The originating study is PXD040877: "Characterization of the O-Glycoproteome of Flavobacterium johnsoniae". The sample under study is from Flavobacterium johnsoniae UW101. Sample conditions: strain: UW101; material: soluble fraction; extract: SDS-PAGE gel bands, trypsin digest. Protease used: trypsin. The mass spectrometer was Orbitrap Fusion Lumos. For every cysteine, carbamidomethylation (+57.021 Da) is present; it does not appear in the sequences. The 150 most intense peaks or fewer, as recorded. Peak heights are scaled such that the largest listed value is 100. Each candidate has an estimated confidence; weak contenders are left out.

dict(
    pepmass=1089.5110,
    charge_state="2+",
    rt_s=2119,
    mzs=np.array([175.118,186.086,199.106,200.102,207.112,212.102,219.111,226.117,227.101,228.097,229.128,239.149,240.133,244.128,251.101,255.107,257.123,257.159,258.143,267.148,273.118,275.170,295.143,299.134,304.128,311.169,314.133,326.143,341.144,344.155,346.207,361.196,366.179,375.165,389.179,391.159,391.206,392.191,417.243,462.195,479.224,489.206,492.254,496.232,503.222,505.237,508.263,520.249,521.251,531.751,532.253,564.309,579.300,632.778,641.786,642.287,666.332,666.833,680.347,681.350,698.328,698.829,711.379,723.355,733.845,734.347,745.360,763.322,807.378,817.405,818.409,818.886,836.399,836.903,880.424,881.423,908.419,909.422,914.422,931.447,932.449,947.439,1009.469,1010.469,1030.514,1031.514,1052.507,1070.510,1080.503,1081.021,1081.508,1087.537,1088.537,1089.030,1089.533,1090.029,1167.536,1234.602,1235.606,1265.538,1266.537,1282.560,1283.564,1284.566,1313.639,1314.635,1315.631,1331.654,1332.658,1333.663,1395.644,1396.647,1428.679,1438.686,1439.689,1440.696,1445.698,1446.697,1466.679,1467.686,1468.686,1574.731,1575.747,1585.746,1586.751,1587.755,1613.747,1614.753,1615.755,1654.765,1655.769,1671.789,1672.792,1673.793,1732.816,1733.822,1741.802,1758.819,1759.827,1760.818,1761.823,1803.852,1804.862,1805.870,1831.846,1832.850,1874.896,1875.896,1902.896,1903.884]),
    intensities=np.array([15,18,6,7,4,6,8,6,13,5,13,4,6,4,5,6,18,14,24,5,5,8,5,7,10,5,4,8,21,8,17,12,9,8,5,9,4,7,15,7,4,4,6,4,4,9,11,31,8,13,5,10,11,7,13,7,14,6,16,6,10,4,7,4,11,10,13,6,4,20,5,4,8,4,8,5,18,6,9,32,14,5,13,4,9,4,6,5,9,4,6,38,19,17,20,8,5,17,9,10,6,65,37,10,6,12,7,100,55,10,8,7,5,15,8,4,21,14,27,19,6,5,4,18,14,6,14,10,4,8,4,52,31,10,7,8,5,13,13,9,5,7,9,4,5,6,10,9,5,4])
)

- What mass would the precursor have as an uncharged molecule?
  2177.007 Da, i.e. (m/z − 1.00728) × 2.

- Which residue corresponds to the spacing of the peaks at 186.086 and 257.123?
  The distance between the peaks is 71.037, which fits the residue mass of alanine (A), 71.037.

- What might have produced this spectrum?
    GGAAYSPENPFGVNHTAFWR 90%

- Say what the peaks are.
  1331.654 is y11+; 1332.658 is y11+ iso1; 1671.789 is y14+; 1087.537 is y9+; 931.447 is y7+; 1672.792 is y14+ iso1; 341.144 is internal PEN; 1445.698 is y12+; 1089.533 is y9+ iso2; 817.405 is y6+; 1088.537 is y9+ iso1; 186.086 is b3+; 257.123 is b4+; 1234.602 is y10+; 680.347 is y5+; 175.118 is y1+; 1446.697 is y12+ iso1; 932.449 is y7+ iso1; 666.332 is y11++; 227.101 is internal PE; 1759.827 is y15+ iso1; 229.128 is a4+; 1758.819 is y15+; 1314.635 is y11-NH3+; 361.196 is y2+; 579.300 is y4+; 508.263 is y3+; 1333.663 is y11+ iso2; 1673.793 is y14+ iso2; 1030.514 is y8+; 1235.606 is y10+ iso1; 1080.503 is p-H2O++; 914.422 is y7-NH3+; 1654.765 is y14-NH3+; 836.399 is y14++; 219.111 is internal AF; 1315.631 is y11-NH3+ iso1; 642.287 is internal PENPFG; 200.102 is internal GAA; 1313.639 is y11-H2O+; 666.833 is y11++ iso1; 199.106 is internal PE-CO; 212.102 is internal NP; 681.350 is y5+ iso1; 251.101 is internal YS; 1574.731 is y13+; 1741.802 is y15-NH3+; 1070.510 is y9-NH3+; 1428.679 is y12-NH3+; 818.409 is y6+ iso1; 314.133 is internal SPE; 489.206 is b6-H2O+; 1655.769 is y14-NH3+ iso1; 723.355 is y12++; 1031.514 is y8+ iso1; 836.903 is y14++ iso1; 1575.747 is y13+ iso1
Likely interfering peptide: RYAEPQYTASDLAFFAAQK [z=2] - 275.170 is y2+; 346.207 is y3+; 391.206 is b3+; 417.243 is y4+; 520.249 is b4+; 564.309 is y5+; 711.379 is y6+; 745.360 is b6+; 908.419 is b7+; 1009.469 is b8+; 1167.536 is b10+; 1282.560 is b11+; 1395.644 is b12+; 1466.679 is b13+; 1613.747 is b14+; 1760.818 is b15+; 1831.846 is b16+; 1902.896 is b17+